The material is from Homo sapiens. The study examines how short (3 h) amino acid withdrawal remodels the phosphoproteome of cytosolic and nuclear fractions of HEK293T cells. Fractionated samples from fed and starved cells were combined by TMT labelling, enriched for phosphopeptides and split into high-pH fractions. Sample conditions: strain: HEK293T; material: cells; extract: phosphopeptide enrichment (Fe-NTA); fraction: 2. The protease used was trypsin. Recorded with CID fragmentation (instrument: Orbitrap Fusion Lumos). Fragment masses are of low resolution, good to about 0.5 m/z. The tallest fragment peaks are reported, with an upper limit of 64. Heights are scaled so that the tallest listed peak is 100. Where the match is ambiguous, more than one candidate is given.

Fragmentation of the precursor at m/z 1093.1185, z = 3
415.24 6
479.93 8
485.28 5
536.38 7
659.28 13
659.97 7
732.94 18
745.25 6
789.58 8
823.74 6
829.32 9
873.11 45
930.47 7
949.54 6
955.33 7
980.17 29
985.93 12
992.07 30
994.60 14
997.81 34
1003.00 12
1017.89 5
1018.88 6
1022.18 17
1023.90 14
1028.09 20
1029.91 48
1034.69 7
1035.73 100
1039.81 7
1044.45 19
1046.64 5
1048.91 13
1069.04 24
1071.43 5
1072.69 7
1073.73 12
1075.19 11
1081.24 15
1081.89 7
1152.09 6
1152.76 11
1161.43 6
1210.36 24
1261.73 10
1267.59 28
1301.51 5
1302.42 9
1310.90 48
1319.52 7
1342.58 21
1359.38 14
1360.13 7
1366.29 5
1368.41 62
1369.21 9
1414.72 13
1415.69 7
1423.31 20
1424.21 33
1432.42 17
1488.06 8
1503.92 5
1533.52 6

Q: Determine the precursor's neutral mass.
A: Multiplying (m/z − 1.00728) by 3 gives a neutral mass of 3276.334 Da.

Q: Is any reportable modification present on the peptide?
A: Yes. Mods: acetylation on the N-terminus and phosphorylation on S14.

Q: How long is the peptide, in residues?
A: 27 residues long.

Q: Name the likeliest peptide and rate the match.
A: [Acetyl]-MLQQDSNDDTEDVS[Phospho]LFDAEEETTNRPR
Confidence in the match: 90%

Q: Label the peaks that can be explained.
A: 415.24 is b3, 659.28 is y11++, 732.94 is y12++, 745.25 is b6, 789.58 is y13++, 873.11 is y14++, 955.33 is y24+++, 980.17 is y16++, 997.81 is y25+++, 1035.73 is y26+++, 1044.45 is y17++, 1071.43 is b9-H2O, 1073.73 is b18++, 1152.76 is y19++, 1210.36 is y20++, 1261.73 is y22-H3PO4++, 1310.90 is y22++, 1368.41 is y23++ or b23++, 1423.31 is y24-H2O++, 1432.42 is y24++, 1533.52 is b13

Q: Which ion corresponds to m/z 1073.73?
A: m/z 1073.73 is due to b18++, that is, the first 18 residues (MLQQDSNDDTEDVSLFDA), charge 2+.